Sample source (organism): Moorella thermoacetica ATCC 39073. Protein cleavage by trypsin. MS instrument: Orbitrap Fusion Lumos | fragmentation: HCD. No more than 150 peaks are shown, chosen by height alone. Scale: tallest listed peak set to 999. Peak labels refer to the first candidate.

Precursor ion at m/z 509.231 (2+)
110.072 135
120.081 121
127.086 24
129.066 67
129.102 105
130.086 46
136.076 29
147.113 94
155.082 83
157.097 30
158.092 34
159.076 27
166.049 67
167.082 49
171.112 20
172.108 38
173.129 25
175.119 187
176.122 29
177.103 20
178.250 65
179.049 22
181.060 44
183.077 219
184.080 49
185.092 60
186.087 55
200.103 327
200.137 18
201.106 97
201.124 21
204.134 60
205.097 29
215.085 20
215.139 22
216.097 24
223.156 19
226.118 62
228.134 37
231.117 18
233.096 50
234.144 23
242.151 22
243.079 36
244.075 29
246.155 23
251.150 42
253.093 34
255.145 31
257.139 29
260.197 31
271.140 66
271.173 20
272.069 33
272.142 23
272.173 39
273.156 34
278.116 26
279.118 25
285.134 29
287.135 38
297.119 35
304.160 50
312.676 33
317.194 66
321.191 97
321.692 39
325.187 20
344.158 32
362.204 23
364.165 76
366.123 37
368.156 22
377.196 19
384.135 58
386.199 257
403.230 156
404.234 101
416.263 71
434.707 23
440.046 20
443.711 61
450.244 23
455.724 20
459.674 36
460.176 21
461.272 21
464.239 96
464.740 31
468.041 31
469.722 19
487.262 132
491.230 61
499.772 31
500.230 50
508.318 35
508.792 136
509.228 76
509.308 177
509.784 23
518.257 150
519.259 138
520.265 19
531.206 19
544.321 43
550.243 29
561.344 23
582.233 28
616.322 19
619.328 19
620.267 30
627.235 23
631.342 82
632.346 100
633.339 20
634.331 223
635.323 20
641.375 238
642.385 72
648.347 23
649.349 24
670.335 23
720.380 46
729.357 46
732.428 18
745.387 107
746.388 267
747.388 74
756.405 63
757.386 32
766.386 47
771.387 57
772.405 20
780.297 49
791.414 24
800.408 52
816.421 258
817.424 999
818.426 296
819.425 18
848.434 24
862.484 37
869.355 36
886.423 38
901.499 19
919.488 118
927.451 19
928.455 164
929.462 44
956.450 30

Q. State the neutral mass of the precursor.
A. 1016.447 Da, obtained as 2 × (m/z − 1.00728).

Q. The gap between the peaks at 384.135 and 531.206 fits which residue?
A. Gap 147.071: phenylalanine (F), residue mass 147.068.

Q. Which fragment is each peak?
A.
175.119 y_1
272.173 y_2
487.262 y_4
634.331 y_5
771.387 y_6
386.199 y_6^2
886.423 y_7
443.711 y_7^2
384.135 b_3
531.206 b_4
158.092 y_1-17
255.145 y_2-17
616.322 y_5-18
377.196 y_6-18^2
434.707 y_7-18^2
366.123 b_3-18
500.230 prec-18^2
110.072 H immonium
120.081 F immonium
176.122 y_1 M+1

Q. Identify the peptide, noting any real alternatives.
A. MDHFTNPR
Estimated confidence: 0.99
Other contenders: nothing close

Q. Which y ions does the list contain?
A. y1, y2, y4, y5, y6 and y7.

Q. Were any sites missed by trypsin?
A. No missed sites.